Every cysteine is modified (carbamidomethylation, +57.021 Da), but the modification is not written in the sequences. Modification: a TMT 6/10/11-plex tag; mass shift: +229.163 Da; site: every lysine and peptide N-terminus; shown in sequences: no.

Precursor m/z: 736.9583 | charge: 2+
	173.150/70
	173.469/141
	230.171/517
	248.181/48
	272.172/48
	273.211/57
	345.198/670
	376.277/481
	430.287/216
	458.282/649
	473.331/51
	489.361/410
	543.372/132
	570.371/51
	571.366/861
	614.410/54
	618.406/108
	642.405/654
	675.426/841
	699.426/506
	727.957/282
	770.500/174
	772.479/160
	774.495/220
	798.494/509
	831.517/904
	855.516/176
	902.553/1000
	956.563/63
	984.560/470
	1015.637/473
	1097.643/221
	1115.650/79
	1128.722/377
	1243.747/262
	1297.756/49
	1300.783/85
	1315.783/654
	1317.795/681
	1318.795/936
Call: DLLAGVGELK - 0.99
Modifications: only the fixed ones
Elemental formula: C61[13C]8H119N13[15N]2O19
Calculated mass: 1471.9016 Da
Error: +0.3 ppm
Share of listed intensity explained: 76%
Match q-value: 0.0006
Protein: Glycine--tRNA ligase (CHLRE_05g233800v5, A0A2K3DRT1)
Species: Chlamydomonas reinhardtii
Observed mass: 1471.902 Da
Fragment matches: 376.277 -> y1+ +K, 489.361 -> y2+ +L, 618.406 -> y3+ +E, 675.426 -> y4+ +G, 774.495 -> y5+ +V, 831.517 -> y6+ +G, 902.553 -> y7+ +A, 1015.637 -> y8+ +L, 1128.722 -> y9+ +L, 345.198 -> b1+ +D, 458.282 -> b2+ +L, 571.366 -> b3+ +L, 642.405 -> b4+ +A, 699.426 -> b5+ +G, 798.494 -> b6+ +V, 855.516 -> b7+ +G, 984.560 -> b8+ +E, 1097.643 -> b9+ +L, 430.287 -> a2+, 543.372 -> a3+, 614.410 -> a4+, 770.500 -> a6+, 956.563 -> a8+, 727.957 -> precursor-H2O++, 230.171 -> intact tag

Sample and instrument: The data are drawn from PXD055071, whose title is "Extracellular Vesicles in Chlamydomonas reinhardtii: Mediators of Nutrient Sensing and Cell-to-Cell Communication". Sampled organism(s): Chlamydomonas reinhardtii. Sample conditions: material: extracellular vesicles from culture medium. Proteolysis: trypsin. Fragmentation by HCD; spectra measured on Orbitrap Fusion.